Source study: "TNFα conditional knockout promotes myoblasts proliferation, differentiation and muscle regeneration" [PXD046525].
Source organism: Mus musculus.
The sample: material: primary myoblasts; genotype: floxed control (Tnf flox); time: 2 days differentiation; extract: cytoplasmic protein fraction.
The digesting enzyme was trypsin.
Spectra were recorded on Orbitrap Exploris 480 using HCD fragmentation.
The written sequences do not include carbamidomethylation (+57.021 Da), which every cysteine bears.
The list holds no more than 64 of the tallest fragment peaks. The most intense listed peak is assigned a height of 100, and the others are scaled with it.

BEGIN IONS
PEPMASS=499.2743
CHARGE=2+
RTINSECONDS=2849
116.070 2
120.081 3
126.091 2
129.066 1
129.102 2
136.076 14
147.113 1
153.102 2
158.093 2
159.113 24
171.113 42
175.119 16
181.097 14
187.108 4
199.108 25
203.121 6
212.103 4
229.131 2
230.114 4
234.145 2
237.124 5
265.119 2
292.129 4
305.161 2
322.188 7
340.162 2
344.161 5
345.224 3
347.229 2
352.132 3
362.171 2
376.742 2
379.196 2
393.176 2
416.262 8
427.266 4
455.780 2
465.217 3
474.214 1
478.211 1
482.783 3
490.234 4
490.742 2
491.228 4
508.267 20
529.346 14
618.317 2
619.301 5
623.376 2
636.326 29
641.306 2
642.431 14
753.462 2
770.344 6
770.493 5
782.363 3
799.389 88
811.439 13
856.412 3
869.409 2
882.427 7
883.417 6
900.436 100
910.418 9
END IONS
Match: SVGMYLISK
Match probability: 65%
Also possible: another sequence or form (prob. 35%)
Observed mass: 996.534 Da
Fragment ions: [(129.10, "y1-H2O"), (136.08, "immonium Y"), (147.11, "y1"), (159.11, "a2"), (187.11, "b2"), (234.15, "y2"), (347.23, "y3"), (623.38, "y5"), (811.44, "y7")]